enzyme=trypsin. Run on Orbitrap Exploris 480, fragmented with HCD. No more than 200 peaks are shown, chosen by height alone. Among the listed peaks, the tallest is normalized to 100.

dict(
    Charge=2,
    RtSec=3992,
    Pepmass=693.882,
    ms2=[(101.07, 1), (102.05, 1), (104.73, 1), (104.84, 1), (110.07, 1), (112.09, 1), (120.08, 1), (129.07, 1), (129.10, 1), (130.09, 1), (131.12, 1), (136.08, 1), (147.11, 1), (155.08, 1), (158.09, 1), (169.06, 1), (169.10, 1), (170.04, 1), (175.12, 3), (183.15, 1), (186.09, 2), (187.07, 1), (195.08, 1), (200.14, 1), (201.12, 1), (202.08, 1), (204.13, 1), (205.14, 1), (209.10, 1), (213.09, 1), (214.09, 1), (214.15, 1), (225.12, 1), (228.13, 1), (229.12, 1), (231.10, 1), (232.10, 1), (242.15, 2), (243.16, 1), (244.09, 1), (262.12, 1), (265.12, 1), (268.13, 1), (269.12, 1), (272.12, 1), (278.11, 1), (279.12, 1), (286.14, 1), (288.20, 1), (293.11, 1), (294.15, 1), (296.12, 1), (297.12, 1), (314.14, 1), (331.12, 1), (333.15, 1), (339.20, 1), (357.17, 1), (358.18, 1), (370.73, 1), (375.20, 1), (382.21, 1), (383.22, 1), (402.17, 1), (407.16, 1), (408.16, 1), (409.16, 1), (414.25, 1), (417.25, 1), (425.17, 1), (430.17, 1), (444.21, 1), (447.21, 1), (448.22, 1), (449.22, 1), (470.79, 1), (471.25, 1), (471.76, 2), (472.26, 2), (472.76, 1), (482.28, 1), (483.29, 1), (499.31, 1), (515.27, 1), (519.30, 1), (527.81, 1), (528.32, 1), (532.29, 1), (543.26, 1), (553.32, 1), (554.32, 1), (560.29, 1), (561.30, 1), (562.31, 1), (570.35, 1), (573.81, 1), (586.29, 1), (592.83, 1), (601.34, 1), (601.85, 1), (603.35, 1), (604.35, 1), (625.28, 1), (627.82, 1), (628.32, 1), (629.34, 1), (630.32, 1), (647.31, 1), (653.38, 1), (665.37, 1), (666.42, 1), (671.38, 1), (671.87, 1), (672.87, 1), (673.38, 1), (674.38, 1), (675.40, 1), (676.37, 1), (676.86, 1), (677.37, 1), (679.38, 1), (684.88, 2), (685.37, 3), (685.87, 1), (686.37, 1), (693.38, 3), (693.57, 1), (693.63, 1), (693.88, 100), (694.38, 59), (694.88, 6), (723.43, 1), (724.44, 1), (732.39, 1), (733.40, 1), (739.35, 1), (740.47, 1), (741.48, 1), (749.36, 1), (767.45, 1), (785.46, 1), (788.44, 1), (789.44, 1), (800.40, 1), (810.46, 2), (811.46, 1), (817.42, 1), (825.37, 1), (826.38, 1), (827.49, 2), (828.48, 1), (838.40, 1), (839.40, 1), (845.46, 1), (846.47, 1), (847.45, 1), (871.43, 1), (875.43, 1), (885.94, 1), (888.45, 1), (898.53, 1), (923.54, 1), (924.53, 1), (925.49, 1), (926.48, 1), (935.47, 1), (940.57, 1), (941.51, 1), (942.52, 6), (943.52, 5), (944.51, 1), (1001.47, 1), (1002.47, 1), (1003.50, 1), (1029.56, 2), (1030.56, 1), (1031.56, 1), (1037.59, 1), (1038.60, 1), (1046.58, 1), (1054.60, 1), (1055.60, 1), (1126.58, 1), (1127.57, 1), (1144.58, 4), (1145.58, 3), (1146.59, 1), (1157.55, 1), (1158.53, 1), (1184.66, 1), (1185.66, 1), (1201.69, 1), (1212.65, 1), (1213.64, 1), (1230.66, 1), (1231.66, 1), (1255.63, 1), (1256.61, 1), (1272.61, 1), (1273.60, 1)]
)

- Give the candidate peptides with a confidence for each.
  GQFNLSGIAPARR
P(correct): 99%

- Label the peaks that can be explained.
  101.07 imm. Q, 112.09 imm. R-NH3, 120.08 imm. F, 158.09 a2, 169.06 b2-NH3, 175.12 y1, 186.09 b2, 242.15 internal GIA, 243.16 internal GIA isotope, 333.15 b3, 339.20 internal GIAP, 370.73 y7^2, 375.20 internal FNL, 414.25 y8^2, 430.17 b4-NH3, 470.79 y9^2, 482.28 y4-NH3, 483.29 y4-NH3 isotope, 499.31 y4, 519.30 y10-NH3^2, 527.81 y10^2, 532.29 a5, 543.26 b5-NH3, 553.32 y5-NH3, 554.32 y5-NH3 isotope, 560.29 b5, 570.35 y5, 592.83 y11-NH3^2, 601.34 y11^2, 601.85 y11^2 isotope, 647.31 b6, 665.37 y12^2, 666.42 y6-NH3, 684.88 precursor-H2O^2, 685.37 precursor-NH3^2, 685.87 precursor-NH3^2 isotope, 686.37 precursor-NH3^2 2nd isotope, 693.88 precursor^2, 694.38 precursor^2 isotope, 694.88 precursor^2 2nd isotope, 723.43 y7-NH3, 724.44 y7-NH3 isotope, 800.40 b8-NH3, 810.46 y8-NH3, 811.46 y8-NH3 isotope, 817.42 b8, 827.49 y8, 871.43 b9-NH3, 888.45 b9, 923.54 y9-NH3, 940.57 y9, 1037.59 y10-NH3, 1038.60 y10-NH3 isotope, 1054.60 y10, 1184.66 y11-NH3, 1185.66 y11-NH3 isotope, 1201.69 y11, 1212.65 b12

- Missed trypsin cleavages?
  1 missed, following R12.

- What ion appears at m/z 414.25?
  The ion y8^2 gives the peak at m/z 414.25; it corresponds to the last 8 residues (SGIAPARR), charge 2+.